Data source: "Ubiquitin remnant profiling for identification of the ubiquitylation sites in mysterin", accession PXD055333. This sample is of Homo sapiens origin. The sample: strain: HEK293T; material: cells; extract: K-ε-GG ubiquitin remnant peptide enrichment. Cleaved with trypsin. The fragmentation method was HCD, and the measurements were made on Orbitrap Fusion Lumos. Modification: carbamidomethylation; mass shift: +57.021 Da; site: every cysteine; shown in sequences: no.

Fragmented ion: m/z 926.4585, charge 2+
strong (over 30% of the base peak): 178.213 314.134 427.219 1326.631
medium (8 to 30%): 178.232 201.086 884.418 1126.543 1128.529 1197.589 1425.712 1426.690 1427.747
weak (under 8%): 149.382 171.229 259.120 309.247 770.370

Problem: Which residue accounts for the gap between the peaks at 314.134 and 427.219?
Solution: They sit 113.085 apart, and that matches leucine or isoleucine (L/I) (residue mass 113.084).

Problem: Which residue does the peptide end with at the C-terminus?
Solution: Arginine [R].

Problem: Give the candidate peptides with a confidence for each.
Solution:
  [Acetyl]-AAELVEAK[GG]NMVMSFR, probability 0.99

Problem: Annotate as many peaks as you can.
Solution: 1326.63 -> y10+ | 427.22 -> b4+ | 314.13 -> b3+ | 1197.59 -> y9+ | 1126.54 -> y8+ | 1425.71 -> y11+ | 884.42 -> y7+ | 201.09 -> int AE | 770.37 -> y6+

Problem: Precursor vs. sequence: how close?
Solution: The theoretical value, m/z 926.4582, yields a relative error of +0.3 ppm.

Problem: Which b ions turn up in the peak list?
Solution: b3 and b4.

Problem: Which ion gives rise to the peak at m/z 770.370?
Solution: What appears at m/z 770.370 is y6+, namely the last 6 residues (MVMSFR), charge 1+.